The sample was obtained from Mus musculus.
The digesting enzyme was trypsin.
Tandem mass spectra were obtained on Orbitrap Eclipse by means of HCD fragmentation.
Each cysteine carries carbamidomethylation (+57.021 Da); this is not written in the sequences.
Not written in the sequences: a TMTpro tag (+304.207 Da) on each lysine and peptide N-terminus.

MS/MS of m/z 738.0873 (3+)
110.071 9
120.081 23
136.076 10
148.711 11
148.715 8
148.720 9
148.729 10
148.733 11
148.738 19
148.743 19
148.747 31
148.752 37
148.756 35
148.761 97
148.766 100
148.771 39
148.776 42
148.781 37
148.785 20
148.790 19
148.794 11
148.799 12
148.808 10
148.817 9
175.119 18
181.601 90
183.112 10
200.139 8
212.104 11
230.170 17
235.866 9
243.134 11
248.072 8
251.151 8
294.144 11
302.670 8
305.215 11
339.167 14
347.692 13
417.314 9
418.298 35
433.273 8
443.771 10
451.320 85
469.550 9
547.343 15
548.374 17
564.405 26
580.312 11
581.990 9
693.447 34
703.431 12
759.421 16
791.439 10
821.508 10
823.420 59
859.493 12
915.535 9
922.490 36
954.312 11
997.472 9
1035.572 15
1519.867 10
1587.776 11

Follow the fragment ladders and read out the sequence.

For precursor m/z 738.0873 and charge 3+: neutral mass 2211.240 Da.

The y series is read from the C-terminus and starts from water plus a proton (19.018):
y1 451.320: +432.302 = K(+304.21)
y2 564.405: +113.085 = L/I
y3 693.447: +129.042 = E
y4 821.508: +128.061 = Q
Between the last y ion and the whole peptide (MH+): 1390.74 = an open gap

From the N-terminus, the b series, with one proton (1.007) as its origin:
b1 418.298: +417.291 = L/I with the terminal +304.21
b2 547.343: +129.045 = E
b4 823.420: +276.077 = a gap that could be E + M(+15.99)
b5 922.490: +99.070 = V
b6 1035.572: +113.082 = L/I

Joining the ladders at b 1035.572 and y 821.508: 356.17 = an open gap

These steps get as far as LE[276.077 Da]VL[356.17 Da]QELK, leaving the gaps open. L = Leu or Ile.

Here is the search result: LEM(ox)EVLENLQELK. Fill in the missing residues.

M(ox)E weighs 276.078, for the gap of 276.077.
ENL weighs 356.170, for the gap of 356.17.
Calculated mass 2211.232 Da; observed 2211.240 Da.

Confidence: near certain
Fragment annotation: 451.320 = y(1), 823.420 = b(4), 922.490 = b(5), 418.298 = b(1), 693.447 = y(3), 564.405 = y(2), 759.421 = b(4)-CH4SO, 1035.572 = b(6), 547.343 = b(2), 305.215 = intact tag, 821.508 = y(4)